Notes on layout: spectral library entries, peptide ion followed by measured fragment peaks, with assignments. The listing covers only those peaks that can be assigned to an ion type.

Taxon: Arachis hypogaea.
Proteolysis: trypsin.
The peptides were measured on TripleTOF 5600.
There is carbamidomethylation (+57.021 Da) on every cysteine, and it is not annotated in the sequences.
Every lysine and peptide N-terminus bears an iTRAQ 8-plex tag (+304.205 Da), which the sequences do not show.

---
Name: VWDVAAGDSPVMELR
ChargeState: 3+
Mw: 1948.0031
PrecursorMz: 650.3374
mz_array: [1145.564, 1127.534, 1074.510, 1003.543, 1003.489, 875.488, 831.436, 814.408, 804.447, 744.402, 705.383, 647.366, 590.360, 562.355, 548.284, 417.238, 404.277, 376.283, 331.125, 288.206, 197.129, 175.118, 169.133, 159.094]
intensity_array: [6, 4, 8, 6, 10, 8, 41, 4, 27, 36, 100, 12, 7, 5, 16, 4, 61, 7, 4, 21, 12, 17, 11, 14]
label: ["y11", "y11-H2O", "y10", "b7", "y9", "b5", "y7", "y7-NH3", "b4", "y6", "b3", "y5", "b2", "a2", "y4", "y3", "b1", "a1", "internal-AGDS", "y2", "internal-PV", "y1", "internal-PV-CO", "imm W"]
Match probability: 0.99

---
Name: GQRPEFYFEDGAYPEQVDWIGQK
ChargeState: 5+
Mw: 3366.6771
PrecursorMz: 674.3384
mz_array: [1683.812, 1630.765, 1458.734, 1329.675, 1182.613, 1019.542, 935.570, 932.950, 872.486, 855.475, 851.416, 844.486, 787.389, 749.497, 646.385, 636.405, 619.371, 569.256, 562.342, 510.275, 454.228, 451.314, 362.232, 343.159, 305.210, 159.093, 136.077]
intensity_array: [5, 70, 23, 27, 41, 6, 7, 5, 20, 4, 16, 5, 13, 6, 6, 35, 6, 23, 9, 12, 9, 48, 7, 7, 12, 56, 100]
label: ["b12-H2O", "b11", "b9", "b8", "b7", "b6", "y5", "b13^2", "b5", "b5-NH3", "b12^2", "a5", "b10^2", "y4", "b3", "y3", "y3-NH3", "internal-PEQVD", "y2-NH3", "b6^2", "internal-PEQV", "y1", "b1", "internal-QVD", "intact tag", "imm W", "imm Y"]
Match probability: 0.99

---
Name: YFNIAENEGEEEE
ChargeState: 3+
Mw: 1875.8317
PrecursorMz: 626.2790
mz_array: [1285.650, 1156.606, 1042.538, 913.496, 842.472, 701.403, 615.341, 468.277, 440.286, 388.142, 316.114, 301.115, 298.104, 259.093, 148.063, 136.078, 130.051]
intensity_array: [13, 10, 34, 41, 17, 22, 57, 100, 21, 13, 17, 11, 16, 82, 71, 26, 34]
label: ["b8", "b7", "b6", "b5", "b4", "a3", "b2", "b1", "a1", "y3-H2O", "internal-EGE", "internal-NEG", "internal-EGE-H2O", "y2-H2O", "y1", "imm Y", "y1-H2O"]
Match probability: 0.99